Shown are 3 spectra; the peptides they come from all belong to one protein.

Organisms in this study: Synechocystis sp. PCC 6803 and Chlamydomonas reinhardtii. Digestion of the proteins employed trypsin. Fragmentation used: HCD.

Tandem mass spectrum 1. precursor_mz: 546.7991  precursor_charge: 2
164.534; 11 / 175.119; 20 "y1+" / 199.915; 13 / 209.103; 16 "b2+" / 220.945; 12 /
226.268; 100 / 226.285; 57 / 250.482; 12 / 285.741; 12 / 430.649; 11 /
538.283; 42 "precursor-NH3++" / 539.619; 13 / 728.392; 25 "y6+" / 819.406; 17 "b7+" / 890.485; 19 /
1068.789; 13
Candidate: HARPEEVVR
Est. probability: 0.98

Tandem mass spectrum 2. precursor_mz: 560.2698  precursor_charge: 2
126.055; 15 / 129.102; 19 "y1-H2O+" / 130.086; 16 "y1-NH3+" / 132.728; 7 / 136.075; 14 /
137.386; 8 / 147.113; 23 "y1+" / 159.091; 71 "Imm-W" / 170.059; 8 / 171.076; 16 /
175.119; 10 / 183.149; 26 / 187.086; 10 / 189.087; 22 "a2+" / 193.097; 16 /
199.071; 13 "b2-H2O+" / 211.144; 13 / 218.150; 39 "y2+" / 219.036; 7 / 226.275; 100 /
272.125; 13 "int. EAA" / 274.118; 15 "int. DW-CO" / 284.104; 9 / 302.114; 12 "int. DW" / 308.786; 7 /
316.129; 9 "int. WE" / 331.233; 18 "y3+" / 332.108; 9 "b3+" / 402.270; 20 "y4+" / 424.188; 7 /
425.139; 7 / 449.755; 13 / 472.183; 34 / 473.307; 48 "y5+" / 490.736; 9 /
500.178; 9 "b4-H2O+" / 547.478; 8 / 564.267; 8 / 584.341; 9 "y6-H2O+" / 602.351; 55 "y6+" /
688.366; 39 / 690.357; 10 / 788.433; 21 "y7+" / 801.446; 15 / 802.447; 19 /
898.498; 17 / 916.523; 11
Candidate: ESDWEAALAK
Est. probability: 0.99

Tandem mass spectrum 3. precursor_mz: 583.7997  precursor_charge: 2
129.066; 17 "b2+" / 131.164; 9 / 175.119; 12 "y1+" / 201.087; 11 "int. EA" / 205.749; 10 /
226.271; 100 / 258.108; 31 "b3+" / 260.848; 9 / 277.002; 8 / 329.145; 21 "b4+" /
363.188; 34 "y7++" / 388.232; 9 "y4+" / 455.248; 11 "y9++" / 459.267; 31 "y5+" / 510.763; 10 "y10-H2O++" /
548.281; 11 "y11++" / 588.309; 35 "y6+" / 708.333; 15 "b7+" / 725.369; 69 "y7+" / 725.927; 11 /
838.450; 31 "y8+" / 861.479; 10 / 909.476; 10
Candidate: AGEALHEAAAAR
Est. probability: 0.99

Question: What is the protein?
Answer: Signal recognition particle subunit SRP68 (CHLRE_06g267100v5, A0A2K3DN40, Chlamydomonas reinhardtii).

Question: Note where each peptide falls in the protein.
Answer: ESDWEAALAK (170-179), HARPEEVVR (422-430), AGEALHEAAAAR (453-464).

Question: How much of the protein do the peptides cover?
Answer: Sequence coverage: 31/682 residues, 5%.